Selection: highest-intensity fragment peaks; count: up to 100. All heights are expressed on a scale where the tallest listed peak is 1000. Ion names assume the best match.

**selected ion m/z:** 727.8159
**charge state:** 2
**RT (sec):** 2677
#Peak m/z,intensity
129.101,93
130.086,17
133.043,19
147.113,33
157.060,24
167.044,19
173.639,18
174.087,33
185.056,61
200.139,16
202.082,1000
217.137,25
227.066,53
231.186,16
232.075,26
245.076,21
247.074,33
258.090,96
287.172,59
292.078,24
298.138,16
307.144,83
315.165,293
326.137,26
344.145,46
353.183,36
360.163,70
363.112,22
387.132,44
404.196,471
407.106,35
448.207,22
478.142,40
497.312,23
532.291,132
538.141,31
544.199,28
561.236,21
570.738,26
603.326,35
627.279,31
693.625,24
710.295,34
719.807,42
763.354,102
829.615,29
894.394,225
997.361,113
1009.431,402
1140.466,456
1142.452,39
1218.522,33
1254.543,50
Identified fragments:
- 129.101: y1-H2O
- 130.086: y1-NH3
- 133.043: immonium C(cam)
- 147.113: y1
- 174.087: a2
- 185.056: b2-NH3
- 200.139: internal AK
- 202.082: b2
- 232.075: internal C(+57.02)A
- 247.074: internal MD
- 258.090: internal PC(+57.02)
- 287.172: a3
- 292.078: internal MC(+57.02)
- 298.138: b3-NH3
- 307.144: y2
- 315.165: b3
- 404.196: y3
- 407.106: internal DMC(+57.02)
- 478.142: internal DMC(+57.02)A
- 532.291: y4
- 561.236: b5
- 570.738: y9++
- 603.326: y5
- 627.279: y10++
- 763.354: y6
- 894.394: y7
- 1009.431: y8
- 1140.466: y9
Match: SNIMDMC(+57.02)AKPC(+57.02)K (0.99)
Modifications: carbamidomethylation on C7 and carbamidomethylation on C11; Mass error: -0.9 ppm; Matched intensity: 81%; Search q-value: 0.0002; Observed mass: 1453.617 Da; Residues whose order the peaks leave open: S1-N2

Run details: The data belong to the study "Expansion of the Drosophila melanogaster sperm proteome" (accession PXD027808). This sample is of Drosophila melanogaster origin. The sample: strain: w1118; material: sperm from seminal vesicles; time: 7 days old; medium: cornmeal medium. Digestion enzyme: trypsin. These spectra were measured on Q Exactive.